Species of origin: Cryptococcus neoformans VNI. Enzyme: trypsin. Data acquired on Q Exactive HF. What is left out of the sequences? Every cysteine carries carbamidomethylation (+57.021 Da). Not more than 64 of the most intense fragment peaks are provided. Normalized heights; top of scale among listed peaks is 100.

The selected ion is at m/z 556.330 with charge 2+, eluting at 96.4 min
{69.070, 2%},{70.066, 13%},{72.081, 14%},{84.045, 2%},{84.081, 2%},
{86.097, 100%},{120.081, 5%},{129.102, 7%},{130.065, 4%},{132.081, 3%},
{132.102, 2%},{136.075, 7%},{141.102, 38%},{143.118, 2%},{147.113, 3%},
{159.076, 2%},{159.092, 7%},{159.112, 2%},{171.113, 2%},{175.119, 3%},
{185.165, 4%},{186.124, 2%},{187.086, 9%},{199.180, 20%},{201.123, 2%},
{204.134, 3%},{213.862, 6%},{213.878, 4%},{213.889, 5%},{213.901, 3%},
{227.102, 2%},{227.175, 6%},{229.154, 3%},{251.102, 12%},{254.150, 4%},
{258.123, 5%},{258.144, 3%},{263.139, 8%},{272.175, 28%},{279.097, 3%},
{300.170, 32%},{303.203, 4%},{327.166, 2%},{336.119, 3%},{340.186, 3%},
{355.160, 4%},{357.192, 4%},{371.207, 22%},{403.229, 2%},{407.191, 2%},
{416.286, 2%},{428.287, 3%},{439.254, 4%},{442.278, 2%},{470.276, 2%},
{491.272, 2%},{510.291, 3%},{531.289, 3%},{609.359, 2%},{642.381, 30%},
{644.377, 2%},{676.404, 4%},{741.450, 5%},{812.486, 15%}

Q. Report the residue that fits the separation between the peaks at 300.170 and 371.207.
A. The interval measures 71.037 and matches alanine (A), residue mass 71.037.

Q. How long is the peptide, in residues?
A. Its length is 10 residues.

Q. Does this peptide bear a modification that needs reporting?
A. None to report.

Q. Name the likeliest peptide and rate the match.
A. IWAVPELVGK (prob. 99%)

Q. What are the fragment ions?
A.
- 70.07: P immonium
- 72.08: V immonium
- 84.05: E-18 immonium
- 84.08: K-17 immonium
- 86.10: L/I immonium
- 129.10: y1-18
- 143.12: internal AV-28
- 147.11: y1
- 159.09: W immonium
- 171.11: internal AV
- 186.12: y2-18
- 204.13: y2
- 227.10: internal PE
- 258.12: internal WA
- 272.18: a2
- 300.17: b2
- 303.20: y3
- 340.19: internal PEL
- 357.19: internal WAV
- 371.21: b3
- 416.29: y4
- 439.25: internal VPEL
- 442.28: a4
- 470.28: b4
- 491.27: y9-17^2+
- 642.38: y6
- 741.45: y7
- 812.49: y8

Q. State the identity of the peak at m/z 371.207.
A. The peak at m/z 371.207 is assigned to b3, which represents the first 3 residues (IWA), charge 1+.

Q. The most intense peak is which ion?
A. The peak at m/z 86.097 comes from L/I immonium, that is, the immonium ion of leucine or isoleucine.

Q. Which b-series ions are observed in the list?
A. b2, b3 and b4.